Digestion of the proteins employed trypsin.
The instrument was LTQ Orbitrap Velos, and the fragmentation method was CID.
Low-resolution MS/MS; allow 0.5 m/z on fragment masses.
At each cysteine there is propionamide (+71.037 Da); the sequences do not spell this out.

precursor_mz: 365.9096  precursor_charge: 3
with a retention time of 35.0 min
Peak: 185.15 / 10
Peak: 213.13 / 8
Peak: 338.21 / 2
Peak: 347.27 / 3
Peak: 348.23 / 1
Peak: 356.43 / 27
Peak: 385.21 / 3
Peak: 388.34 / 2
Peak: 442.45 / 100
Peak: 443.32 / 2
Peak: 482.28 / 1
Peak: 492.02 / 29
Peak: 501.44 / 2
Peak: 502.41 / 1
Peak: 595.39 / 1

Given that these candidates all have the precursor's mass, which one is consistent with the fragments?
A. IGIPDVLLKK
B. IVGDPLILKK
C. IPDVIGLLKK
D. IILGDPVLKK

Candidate B.

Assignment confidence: confident, 99%
What each peak is: 442.45 y8++, 492.02 y9++, 356.43 y6++, 185.15 a2, 213.13 b2, 385.21 b4, 347.27 y6-H2O++, 501.44 y4, 388.34 y3, 595.39 b6, 482.28 b5, 502.41 y4 iso1